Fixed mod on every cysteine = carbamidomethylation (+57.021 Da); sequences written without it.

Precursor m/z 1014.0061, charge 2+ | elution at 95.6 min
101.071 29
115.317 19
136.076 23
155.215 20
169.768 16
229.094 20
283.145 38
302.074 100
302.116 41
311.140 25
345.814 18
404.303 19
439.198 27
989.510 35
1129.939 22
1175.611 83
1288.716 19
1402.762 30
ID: YFQADNLSVEQTEELLK, highly likely, 90%
Formula: C90H139N21O32
Theoretical neutral mass: 2025.9895 Da
Mass error: +4.0 ppm
Backbone bonds with an ion: 6 of 16
Stretches of unproven order: Y1-F2, A4-D5, S8-V9, E10-K17
Annotation:
101.07  immonium Q
136.08  immonium Y
283.15  a2+
311.14  b2+
439.20  b3+
989.51  y8+
1175.61  y10+
1288.72  y11+
1402.76  y12+

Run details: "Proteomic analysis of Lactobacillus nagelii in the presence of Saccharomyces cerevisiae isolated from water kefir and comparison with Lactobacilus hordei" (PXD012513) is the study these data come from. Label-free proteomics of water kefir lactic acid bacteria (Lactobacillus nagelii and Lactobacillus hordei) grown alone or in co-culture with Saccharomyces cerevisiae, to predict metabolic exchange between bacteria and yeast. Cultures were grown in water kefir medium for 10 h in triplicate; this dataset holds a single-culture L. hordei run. Sample details: organism: Liquorilactobacillus hordei; strain: TMW 1.1822; material: whole culture cells; treatment: none (single culture); time: 10 hour; medium: water kefir medium. Enzymatic digestion was performed using trypsin. MS instrument: Q Exactive HF | fragmentation: HCD.